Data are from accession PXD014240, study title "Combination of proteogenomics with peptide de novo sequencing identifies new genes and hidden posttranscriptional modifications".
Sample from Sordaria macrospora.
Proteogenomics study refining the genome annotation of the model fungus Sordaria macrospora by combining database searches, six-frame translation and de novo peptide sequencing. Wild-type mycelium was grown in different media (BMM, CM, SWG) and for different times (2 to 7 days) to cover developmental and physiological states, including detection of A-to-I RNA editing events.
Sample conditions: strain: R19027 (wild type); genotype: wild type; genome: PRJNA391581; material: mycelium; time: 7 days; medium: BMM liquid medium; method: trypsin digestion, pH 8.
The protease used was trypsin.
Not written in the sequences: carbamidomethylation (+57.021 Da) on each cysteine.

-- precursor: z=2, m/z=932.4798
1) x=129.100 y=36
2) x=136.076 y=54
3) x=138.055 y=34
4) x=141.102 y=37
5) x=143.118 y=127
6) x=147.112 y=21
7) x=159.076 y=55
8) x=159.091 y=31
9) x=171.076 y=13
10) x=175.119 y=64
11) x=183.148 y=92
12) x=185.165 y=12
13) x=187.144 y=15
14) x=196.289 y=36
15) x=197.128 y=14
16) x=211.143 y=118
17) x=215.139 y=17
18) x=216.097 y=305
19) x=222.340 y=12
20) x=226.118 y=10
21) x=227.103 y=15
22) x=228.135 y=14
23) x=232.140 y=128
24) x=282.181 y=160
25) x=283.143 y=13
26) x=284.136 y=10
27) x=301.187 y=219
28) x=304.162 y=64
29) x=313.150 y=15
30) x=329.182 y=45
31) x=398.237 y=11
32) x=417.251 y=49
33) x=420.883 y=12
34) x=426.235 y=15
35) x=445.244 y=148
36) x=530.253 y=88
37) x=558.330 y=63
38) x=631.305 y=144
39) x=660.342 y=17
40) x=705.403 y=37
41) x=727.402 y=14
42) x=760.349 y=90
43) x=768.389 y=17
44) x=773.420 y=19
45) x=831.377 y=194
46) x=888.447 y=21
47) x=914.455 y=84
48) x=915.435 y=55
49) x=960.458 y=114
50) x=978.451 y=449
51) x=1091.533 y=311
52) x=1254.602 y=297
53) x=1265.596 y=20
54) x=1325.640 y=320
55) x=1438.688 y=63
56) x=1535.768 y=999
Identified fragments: 1535.768 (y13+); 978.451 (y8+); 1325.640 (y11+); 1091.533 (y9+); 216.097 (b3+); 1254.602 (y10+); 301.187 (a4+); 831.377 (y7+); 282.181 (internal PLA); 445.244 (internal PLAY); 631.305 (y5+); 211.143 (internal IP); 183.148 (internal IP-CO); 760.349 (y6+); 530.253 (y4+); 175.119 (y1+); 304.162 (y2+); 558.330 (internal PLAYI); 159.076 (b2+); 136.076 (immonium Y); 329.182 (b4+); 773.420 (b8+); 768.389 (y13++); 227.103 (internal PE); 426.235 (b5+); 398.237 (a5+)
Possible peptides:
- SAGIPLAYIFAETPEER, probability 0.99
Mods: none
Elemental formula: C85H130N20O27
Calculated monoisotopic mass: 1862.9414 Da
Backbone bonds with an ion: 14 of 16
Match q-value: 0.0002
Species: Sordaria macrospora
Precursor neutral mass: 1862.945 Da
Residues the ladder does not order: S1-A2, P14-E15